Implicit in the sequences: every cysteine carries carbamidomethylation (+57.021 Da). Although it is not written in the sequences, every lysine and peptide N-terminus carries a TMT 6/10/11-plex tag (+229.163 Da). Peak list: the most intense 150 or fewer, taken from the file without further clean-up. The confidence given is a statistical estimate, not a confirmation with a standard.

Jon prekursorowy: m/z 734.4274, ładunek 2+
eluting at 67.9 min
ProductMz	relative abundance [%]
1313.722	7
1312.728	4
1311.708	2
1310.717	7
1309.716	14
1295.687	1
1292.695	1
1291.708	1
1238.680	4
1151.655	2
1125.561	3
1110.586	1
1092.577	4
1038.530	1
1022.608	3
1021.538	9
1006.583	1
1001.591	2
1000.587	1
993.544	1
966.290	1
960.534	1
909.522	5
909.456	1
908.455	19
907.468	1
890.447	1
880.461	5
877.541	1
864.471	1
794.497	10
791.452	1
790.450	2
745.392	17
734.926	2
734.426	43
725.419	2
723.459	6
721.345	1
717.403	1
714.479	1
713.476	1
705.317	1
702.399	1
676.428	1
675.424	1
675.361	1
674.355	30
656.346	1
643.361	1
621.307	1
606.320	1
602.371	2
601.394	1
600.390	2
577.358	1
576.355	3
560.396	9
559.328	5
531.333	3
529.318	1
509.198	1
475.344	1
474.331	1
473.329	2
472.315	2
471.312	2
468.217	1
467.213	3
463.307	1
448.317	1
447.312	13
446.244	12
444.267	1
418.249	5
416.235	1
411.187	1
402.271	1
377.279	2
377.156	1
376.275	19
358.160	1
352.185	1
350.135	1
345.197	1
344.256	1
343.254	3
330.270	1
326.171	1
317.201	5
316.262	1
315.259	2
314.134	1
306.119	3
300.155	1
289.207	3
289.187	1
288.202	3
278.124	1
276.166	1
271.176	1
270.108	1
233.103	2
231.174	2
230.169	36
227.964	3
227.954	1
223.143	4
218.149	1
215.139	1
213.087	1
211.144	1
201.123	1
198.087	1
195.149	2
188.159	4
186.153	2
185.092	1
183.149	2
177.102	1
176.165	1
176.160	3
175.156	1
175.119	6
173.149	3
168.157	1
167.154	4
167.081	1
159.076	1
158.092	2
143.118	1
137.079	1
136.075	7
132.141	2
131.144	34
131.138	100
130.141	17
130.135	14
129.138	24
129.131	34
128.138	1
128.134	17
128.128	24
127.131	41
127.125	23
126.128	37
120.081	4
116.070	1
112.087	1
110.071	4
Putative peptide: SELDAYLAK
Reliability: 99%
Modifications: only the fixed ones; Molecular formula: C61[13C]8H112N12[15N]2O20; Calculated mass: 1466.8386 Da; Mass error: +1.1 ppm; Explained intensity: 78%; Bond coverage: 8 of 8; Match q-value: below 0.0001; Organism: Drosophila melanogaster
Peak identities: y_1 (376.275), y_2 (447.312), y_3 (560.396), y_4 (723.459), y_5 (794.497), y_6 (909.522), y_7 (1022.608), y_8 (1151.655), b_1 (317.201), b_2 (446.244), b_3 (559.328), b_4 (674.355), b_5 (745.392), b_6 (908.455), b_7 (1021.538), b_8 (1092.577), b_4-H2O (656.346), b_6-H2O (890.447), a_2 (418.249), a_3 (531.333), a_6 (880.461), a_7 (993.544), precursor-H2O²⁺ (725.419), precursor²⁺ (734.426), internal LDA (300.155), internal DAY (350.135), internal ELD (358.160), Y immonium (136.075), intact tag (230.169), reporter (126.128), reporter (127.125), reporter (127.131), reporter (128.128), reporter (128.134), reporter (128.138), reporter (129.131), reporter (129.138), reporter (130.135), reporter (130.141), reporter (131.138), reporter (131.144), reporter isotope (132.141), Y immonium isotope (137.079), intact tag isotope (231.174), y_1 isotope (377.279), y_2 isotope (448.317), b_4 isotope (675.361), precursor²⁺ isotope (734.926), b_6 isotope (909.456)

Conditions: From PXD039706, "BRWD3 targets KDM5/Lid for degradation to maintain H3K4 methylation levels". The material is from Drosophila melanogaster. Sample details: material: embryos; time: 18-24 h after egg laying; extract: anti-HA immunoprecipitation; mixed conditions: BRWD3-HA IP and Oregon-R control IP, 3 replicates each. Proteins were cut into peptides with trypsin. Mass spectrometer: Orbitrap Fusion. Fragmentation method: HCD.